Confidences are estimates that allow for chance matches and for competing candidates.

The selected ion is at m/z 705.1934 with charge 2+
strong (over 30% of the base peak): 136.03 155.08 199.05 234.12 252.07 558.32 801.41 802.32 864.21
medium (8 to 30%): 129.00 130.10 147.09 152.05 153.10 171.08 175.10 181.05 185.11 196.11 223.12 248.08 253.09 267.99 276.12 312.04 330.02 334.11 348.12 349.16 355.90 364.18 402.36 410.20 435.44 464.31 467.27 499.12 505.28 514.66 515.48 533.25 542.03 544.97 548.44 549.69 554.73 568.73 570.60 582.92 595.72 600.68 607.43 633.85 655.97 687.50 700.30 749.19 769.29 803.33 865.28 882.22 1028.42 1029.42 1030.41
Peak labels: -
Hits: unidentified
Observed mass: 1408.372 Da

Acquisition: This sample is of Mus musculus origin. Conditions of this sample: material: endothelial cells; extract: phosphopeptide enrichment, TiO2. For these measurements the instrument was Orbitrap Fusion Lumos. Fragment tolerance: 0.5 m/z.